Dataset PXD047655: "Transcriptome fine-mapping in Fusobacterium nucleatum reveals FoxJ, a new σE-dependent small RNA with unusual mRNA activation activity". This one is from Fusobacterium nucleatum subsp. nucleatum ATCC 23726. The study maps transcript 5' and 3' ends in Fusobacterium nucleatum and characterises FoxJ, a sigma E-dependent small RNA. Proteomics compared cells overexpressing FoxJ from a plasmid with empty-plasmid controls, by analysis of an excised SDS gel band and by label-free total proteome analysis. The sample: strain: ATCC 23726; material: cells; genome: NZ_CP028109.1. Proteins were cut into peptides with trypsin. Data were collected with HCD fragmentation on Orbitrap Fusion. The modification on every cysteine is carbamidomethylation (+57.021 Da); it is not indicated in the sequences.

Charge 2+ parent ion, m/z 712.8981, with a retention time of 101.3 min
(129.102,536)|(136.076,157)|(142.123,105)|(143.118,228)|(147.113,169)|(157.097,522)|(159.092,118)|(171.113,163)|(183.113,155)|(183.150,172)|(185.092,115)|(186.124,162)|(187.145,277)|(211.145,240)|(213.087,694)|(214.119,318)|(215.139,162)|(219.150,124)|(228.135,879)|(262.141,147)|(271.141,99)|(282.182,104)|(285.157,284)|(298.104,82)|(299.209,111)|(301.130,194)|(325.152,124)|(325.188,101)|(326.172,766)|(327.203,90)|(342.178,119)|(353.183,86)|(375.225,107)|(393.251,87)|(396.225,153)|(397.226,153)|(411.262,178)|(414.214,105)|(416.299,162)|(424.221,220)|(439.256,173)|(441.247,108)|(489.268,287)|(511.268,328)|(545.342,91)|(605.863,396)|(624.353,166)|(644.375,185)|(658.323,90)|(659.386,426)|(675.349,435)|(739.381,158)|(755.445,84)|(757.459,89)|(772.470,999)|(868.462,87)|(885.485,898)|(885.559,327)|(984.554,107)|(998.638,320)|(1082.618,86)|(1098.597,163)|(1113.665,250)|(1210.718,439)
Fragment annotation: 147.113 (y1 +K), 262.141 (y2 +D), 375.225 (y3 +L), 489.268 (y4 +N), 675.349 (y5 +W), 885.485 (y7 +PI), 984.554 (y8 +V), 1098.597 (y9 +N), 157.097 (b2 +GV), 228.135 (b3 +A), 327.203 (b4 +V), 441.247 (b5 +N), 658.323 (y5-NH3), 868.462 (y7-NH3), 424.221 (b5-NH3), 129.102 (a2), 299.209 (a4), 285.157 (internal-AVN), 397.226 (internal-PIW), 414.214 (internal-IWN), 511.268 (internal-PIWN), 624.353 (internal-PIWNL), 739.381 (internal-PIWNLD), 159.092 (Imm-W)
Leading candidate: GVAVNVPIWNLDK
Match confidence: near certain, 99%
Other candidates: none
Formula: C66H105N17O18
Precursor error: -0.5 ppm
Intensity explained: 41%
Bond coverage: 10 of 12
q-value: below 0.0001
From protein: Pyruvate synthase (nifJ, D5RDA3)
Organism: Fusobacterium nucleatum
Apparently also in the isolation window: LTPDLILNELRK, charge 2, m/z 712.93; its peaks: 215.139 (b2), 416.299 (y3), 545.342 (y4), 659.386 (y5), 772.470 (y6), 885.559 (y7), 998.638 (y8), 1113.665 (y9), 1210.718 (y10)